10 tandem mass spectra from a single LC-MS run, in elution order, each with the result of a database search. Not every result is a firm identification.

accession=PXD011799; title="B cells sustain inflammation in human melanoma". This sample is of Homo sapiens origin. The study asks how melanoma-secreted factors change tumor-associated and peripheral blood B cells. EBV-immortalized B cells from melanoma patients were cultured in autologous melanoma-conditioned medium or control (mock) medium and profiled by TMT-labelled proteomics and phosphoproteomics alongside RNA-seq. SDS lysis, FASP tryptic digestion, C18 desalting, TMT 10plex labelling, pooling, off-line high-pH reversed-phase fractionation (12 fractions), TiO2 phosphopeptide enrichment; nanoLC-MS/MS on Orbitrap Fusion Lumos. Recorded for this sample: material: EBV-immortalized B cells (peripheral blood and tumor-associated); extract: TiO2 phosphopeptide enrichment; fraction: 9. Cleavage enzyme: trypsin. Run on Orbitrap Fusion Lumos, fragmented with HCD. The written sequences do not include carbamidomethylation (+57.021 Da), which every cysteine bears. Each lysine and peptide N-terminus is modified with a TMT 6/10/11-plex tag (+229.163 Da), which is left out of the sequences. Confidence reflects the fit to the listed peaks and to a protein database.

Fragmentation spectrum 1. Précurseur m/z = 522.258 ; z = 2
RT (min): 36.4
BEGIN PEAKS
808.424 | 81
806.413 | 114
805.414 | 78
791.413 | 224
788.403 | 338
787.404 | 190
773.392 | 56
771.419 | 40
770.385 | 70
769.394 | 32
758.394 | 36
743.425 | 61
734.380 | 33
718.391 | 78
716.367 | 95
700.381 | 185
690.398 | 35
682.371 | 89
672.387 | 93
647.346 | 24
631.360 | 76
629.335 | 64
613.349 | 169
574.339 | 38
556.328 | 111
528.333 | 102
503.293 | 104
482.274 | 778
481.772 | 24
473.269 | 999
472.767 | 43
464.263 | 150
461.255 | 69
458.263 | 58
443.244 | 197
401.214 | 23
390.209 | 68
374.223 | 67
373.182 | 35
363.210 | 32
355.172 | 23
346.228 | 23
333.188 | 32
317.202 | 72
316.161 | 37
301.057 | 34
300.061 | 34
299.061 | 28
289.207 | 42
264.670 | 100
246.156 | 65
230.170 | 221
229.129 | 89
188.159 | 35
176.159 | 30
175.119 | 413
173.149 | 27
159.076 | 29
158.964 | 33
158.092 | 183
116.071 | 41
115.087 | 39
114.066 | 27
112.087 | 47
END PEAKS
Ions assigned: imm. R-NH3 at 112.09 | y1-NH3 at 158.09 | internal-SA at 159.08 | y1 at 175.12 | y2-NH3 at 229.13 | intact tag at 230.17 | y2 at 246.16 | a1 at 289.21 | y3-NH3 at 316.16 | b1 at 317.20 | y3 at 333.19 | a2 at 346.23 | y4-NH3 at 373.18 | b2 at 374.22 | y4 at 390.21 | b3-H3PO4 at 443.24 | precursor-H3PO4++ at 473.27 | y5 at 503.29 | b4-H3PO4 at 556.33 | b5-H3PO4 at 613.35 | y7-H3PO4 at 629.34 | b6-H3PO4 at 700.38 | b7-H3PO4 at 771.42
Best match: SGS[Phospho]LGSAR (prob. 0.99)
Molecular formula: C36[13C]4H72N12[15N]O17P | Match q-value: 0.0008 | Neutral mass: 1042.501 Da | Stretches of unproven order: none

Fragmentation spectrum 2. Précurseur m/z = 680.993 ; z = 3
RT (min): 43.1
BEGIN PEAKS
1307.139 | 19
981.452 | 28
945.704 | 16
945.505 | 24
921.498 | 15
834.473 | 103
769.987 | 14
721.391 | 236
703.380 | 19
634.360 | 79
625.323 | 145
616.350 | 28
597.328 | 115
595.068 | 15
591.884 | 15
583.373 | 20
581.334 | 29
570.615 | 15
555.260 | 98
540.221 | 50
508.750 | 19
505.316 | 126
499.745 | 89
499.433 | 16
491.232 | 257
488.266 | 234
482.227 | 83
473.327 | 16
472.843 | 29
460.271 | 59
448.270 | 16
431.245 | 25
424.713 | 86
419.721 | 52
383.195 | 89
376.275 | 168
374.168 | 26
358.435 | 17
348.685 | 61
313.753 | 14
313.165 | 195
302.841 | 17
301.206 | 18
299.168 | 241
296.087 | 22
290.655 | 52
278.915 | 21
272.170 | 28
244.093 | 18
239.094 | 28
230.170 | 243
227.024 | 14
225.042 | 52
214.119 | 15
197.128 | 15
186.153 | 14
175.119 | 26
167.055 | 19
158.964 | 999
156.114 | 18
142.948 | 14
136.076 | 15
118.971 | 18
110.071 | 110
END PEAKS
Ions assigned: imm. H at 110.07 | intact tag at 230.17 | internal-DQ at 244.09 | b4++ at 313.17 | b5++ at 348.69 | y1 at 376.28 | b6-H3PO4++ at 383.20 | b2 at 431.25 | a3 at 460.27 | b3 at 488.27 | b8-H3PO4++ at 491.23 | y2 at 505.32 | b8++ at 540.22 | b9-H3PO4++ at 555.26 | a4 at 597.33 | y3-H2O at 616.35 | b4 at 625.32 | y3 at 634.36 | y4-H2O at 703.38 | y4 at 721.39 | y5 at 834.47 | y6-NH3 at 945.51 | b8-H3PO4 at 981.45
Best match: SNGHAS[Phospho]TDQLSEEK (prob. 0.95)
Molecular formula: C75[13C]8H136N21[15N]2O34P | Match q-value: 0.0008 | Neutral mass: 2039.957 Da | Stretches of unproven order: S1-N2, S6-D8

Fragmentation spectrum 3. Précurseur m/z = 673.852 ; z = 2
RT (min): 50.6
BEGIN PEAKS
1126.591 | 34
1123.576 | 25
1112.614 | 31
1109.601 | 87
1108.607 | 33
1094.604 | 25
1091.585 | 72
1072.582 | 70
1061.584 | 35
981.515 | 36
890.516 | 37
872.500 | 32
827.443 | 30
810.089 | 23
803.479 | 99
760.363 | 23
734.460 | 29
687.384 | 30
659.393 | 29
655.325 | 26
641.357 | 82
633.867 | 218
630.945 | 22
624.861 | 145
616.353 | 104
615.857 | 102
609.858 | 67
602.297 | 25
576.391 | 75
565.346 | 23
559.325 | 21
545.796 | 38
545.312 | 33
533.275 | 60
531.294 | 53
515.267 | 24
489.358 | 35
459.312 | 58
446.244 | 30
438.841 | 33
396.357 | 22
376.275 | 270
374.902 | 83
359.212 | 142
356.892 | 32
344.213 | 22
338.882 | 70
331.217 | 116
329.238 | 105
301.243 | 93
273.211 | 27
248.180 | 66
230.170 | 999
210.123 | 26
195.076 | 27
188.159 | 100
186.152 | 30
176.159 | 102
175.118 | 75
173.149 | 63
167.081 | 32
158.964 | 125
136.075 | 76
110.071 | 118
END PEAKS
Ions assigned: intact tag at 230.17 | a1 at 331.22 | b1 at 359.21 | y1 at 376.28 | b2 at 446.24 | y2 at 489.36 | b3-H2O at 515.27 | b3 at 533.28 | y3 at 576.39 | b4-H3PO4 at 602.30 | precursor-H3PO4++ at 624.86 | b6-H3PO4 at 760.36 | y6-H3PO4 at 803.48 | y7-H3PO4 at 890.52
Best match: ESSS[Phospho]ASLK (prob. 0.55); alternatively ESS[Phospho]SASLK (prob. 0.40)
The site of the modification is ambiguous.
Neutral mass: 1345.689 Da

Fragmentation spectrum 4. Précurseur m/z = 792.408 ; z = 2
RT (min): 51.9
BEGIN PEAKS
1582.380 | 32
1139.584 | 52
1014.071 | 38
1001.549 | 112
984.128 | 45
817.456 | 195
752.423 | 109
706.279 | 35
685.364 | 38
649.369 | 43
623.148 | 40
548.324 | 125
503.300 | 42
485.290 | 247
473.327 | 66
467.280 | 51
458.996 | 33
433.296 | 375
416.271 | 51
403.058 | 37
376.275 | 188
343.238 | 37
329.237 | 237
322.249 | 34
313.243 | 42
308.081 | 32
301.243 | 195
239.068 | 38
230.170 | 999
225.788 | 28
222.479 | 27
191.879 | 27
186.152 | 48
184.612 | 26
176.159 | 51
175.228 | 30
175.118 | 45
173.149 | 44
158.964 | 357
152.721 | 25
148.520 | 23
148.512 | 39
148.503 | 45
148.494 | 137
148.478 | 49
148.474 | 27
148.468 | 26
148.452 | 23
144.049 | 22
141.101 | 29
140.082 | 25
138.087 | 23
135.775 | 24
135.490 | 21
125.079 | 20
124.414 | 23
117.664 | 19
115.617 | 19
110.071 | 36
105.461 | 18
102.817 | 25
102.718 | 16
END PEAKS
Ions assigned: intact tag at 230.17 | a1 at 301.24 | b1 at 329.24 | y1 at 376.28 | b2 at 416.27 | y2 at 433.30 | b3-H3PO4 at 485.29 | y3 at 548.32 | y4 at 649.37 | y6 at 817.46 | y8 at 1001.55
Best match: VSS[Phospho]PSPATDGK (prob. 0.60); alternatively VSSPS[Phospho]PATDGK (prob. 0.40)
The site of the modification is ambiguous.
Neutral mass: 1582.801 Da

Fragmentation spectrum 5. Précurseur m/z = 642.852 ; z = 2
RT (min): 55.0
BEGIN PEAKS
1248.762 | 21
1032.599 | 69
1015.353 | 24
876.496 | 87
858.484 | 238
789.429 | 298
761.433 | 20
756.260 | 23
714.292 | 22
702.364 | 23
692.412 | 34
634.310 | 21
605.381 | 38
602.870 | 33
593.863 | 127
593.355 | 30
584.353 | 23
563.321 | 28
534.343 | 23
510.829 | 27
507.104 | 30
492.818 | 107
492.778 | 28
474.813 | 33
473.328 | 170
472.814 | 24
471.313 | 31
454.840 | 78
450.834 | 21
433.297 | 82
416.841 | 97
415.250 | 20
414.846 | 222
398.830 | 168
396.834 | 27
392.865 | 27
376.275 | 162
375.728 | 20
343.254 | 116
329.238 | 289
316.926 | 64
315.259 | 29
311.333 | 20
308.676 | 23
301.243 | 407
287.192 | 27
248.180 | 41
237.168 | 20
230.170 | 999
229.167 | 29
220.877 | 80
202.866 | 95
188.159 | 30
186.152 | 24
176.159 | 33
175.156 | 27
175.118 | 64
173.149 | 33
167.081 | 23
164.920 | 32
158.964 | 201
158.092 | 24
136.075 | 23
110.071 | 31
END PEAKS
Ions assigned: intact tag at 230.17 | a1 at 301.24 | b1 at 329.24 | y1 at 376.28 | y2 at 433.30 | y3 at 534.34 | precursor-H3PO4++ at 593.86 | y4 at 605.38 | y5 at 692.41 | y6-H3PO4 at 761.43 | y7-H3PO4 at 858.48
Best match: VPS[Phospho]SATGK (prob. 0.95)
Molecular formula: C47[13C]8H96N11[15N]2O19P | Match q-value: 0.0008 | Neutral mass: 1283.689 Da | Stretches of unproven order: P2-S3

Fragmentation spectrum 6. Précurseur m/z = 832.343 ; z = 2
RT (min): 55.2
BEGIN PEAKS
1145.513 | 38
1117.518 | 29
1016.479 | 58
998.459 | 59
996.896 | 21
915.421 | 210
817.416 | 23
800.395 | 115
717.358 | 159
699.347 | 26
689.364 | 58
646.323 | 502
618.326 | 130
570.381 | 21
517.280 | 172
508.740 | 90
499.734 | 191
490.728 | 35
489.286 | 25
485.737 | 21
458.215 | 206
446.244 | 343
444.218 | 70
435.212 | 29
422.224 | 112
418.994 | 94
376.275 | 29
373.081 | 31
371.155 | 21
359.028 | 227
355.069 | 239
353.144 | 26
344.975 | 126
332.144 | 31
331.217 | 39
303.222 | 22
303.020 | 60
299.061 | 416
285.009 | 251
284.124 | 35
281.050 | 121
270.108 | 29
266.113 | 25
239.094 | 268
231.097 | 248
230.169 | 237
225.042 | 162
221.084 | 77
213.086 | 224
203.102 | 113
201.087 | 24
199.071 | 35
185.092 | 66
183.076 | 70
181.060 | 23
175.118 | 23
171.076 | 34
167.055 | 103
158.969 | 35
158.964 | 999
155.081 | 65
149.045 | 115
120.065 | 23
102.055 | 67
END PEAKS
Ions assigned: y1-H2O at 102.06 | y1 at 120.07 | intact tag at 230.17 | y2-H2O at 231.10 | a1 at 303.22 | b1 at 331.22 | y3-H2O at 332.14 | b2 at 446.24 | a3 at 489.29 | b3 at 517.28 | a4 at 618.33 | b4 at 646.32 | a5 at 689.36 | b5-H2O at 699.35 | b5 at 717.36 | b6-H3PO4 at 800.40 | b7-H3PO4 at 915.42 | b8-H3PO4 at 1016.48 | b9-H3PO4 at 1145.51
Best match: TDAEAT[Phospho]DTEATET (prob. 0.95)
Molecular formula: C60[13C]4H104N14[15N]O34P | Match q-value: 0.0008 | Neutral mass: 1662.671 Da | Stretches of unproven order: T6-E12

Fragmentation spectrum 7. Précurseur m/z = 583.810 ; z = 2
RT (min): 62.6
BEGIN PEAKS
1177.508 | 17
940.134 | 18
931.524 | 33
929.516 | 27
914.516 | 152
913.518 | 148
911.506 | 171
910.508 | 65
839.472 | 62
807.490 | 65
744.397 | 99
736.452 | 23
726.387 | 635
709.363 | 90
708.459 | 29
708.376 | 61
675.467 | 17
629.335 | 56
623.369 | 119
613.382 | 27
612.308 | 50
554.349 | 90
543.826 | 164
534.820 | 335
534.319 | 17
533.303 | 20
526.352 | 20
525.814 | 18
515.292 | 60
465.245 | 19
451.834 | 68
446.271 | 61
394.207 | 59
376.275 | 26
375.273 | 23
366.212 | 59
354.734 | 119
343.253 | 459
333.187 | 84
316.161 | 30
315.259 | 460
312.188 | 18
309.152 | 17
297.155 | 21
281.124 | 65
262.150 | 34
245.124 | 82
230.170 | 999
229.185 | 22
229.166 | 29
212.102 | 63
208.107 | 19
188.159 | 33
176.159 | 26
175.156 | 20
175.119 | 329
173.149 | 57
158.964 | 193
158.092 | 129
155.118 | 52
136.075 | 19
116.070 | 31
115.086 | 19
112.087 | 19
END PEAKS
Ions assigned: imm. R-NH3 at 112.09 | y1-NH3 at 158.09 | y1 at 175.12 | internal-PN at 212.10 | intact tag at 230.17 | y2-NH3 at 245.12 | y2 at 262.15 | a1 at 315.26 | y3-NH3 at 316.16 | y3 at 333.19 | b1 at 343.25 | y4 at 446.27 | y5-H3PO4 at 515.29 | a3 at 526.35 | precursor-H3PO4++ at 534.82 | b3 at 554.35 | b4-H3PO4 at 623.37 | y6-H3PO4 at 629.34 | y7-H3PO4 at 726.39 | b5-H3PO4 at 736.45 | b6-H3PO4 at 807.49
Best match: LPNS[Phospho]IASR (prob. 0.99)
Molecular formula: C44[13C]4H85N13[15N]O17P | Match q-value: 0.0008 | Neutral mass: 1165.605 Da | Stretches of unproven order: P2-N3

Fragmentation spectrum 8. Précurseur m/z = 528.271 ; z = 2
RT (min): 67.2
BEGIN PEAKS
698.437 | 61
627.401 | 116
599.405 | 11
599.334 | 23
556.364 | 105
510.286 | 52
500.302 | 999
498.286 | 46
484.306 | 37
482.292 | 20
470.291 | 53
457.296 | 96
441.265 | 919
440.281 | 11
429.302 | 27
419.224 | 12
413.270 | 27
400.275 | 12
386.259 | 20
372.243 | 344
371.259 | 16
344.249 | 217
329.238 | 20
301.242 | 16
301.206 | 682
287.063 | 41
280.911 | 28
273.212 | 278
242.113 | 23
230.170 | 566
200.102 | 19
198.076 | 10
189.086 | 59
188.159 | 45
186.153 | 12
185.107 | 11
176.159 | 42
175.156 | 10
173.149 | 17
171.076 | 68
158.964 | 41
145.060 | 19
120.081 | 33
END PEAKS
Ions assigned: y2-H3PO4 at 189.09 | intact tag at 230.17 | y2 at 287.06 | a1 at 301.24 | b1 at 329.24 | b2 at 386.26 | a3 at 429.30 | b3 at 457.30 | b4 at 556.36 | a5 at 599.41 | b5 at 627.40 | b6 at 698.44
Best match: VGAVAAAT[Phospho]S (prob. 0.80); alternatively VGAVAAATS[Phospho] (prob. 0.05)
The site of the modification is ambiguous.
Neutral mass: 1054.527 Da

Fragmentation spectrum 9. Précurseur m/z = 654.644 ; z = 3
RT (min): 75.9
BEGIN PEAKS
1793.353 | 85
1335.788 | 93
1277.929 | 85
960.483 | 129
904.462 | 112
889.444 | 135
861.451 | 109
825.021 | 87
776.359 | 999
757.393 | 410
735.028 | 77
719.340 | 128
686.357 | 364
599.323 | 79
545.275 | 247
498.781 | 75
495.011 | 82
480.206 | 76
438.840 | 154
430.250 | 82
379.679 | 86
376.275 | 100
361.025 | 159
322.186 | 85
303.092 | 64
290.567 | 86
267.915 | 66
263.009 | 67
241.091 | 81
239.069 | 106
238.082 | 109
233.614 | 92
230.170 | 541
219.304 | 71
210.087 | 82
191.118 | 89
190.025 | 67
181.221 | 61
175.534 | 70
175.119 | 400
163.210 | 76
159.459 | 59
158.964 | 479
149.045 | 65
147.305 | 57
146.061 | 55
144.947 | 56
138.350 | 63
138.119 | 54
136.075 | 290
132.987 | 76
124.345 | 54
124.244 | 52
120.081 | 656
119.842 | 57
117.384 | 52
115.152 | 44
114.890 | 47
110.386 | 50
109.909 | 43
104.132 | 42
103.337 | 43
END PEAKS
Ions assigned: imm. F at 120.08 | y1 at 175.12 | intact tag at 230.17 | b2 at 430.25 | b3 at 545.28 | y5-H3PO4 at 599.32 | y6-H3PO4 at 686.36 | b5 at 719.34 | y7-H3PO4 at 757.39 | b6 at 776.36 | a7 at 861.45 | b7 at 889.44 | y8-H3PO4 at 904.46 | b8 at 960.48
Best match: EADSSGLAFASNS[Phospho]LQR (prob. 0.90); alternatively EADSSGLAFAS[Phospho]NSLQR (prob. 0.05)
The site of the modification is ambiguous.
Molecular formula: C76[13C]4H130N22[15N]O32P | Neutral mass: 1960.910 Da | Stretches of unproven order: E1-A2, F9-Q15

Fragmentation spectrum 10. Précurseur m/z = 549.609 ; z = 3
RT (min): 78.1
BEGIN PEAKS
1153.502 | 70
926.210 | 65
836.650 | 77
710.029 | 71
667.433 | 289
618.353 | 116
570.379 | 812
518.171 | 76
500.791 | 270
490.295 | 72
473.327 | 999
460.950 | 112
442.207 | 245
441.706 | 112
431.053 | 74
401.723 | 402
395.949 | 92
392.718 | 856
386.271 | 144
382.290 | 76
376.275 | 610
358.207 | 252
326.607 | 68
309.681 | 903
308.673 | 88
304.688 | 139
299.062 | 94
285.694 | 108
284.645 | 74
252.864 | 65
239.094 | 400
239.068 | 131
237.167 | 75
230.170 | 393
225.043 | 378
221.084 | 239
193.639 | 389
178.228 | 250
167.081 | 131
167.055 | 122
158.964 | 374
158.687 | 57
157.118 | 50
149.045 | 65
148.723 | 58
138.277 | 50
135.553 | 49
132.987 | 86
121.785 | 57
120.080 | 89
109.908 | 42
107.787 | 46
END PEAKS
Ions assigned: b1++ at 193.64 | intact tag at 230.17 | y2++ at 237.17 | y3++ at 285.69 | b3-H3PO4++ at 309.68 | b4-H3PO4++ at 358.21 | y1 at 376.28 | b1 at 386.27 | b5-H3PO4++ at 441.71 | y2 at 473.33 | y3 at 570.38 | b3-H3PO4 at 618.35 | y4 at 667.43
Best match: RYS[Phospho]PS[Phospho]PPPK (prob. 0.99)
Molecular formula: C63[13C]8H115N15[15N]2O23P2 | Neutral mass: 1645.805 Da | Stretches of unproven order: Y2-S5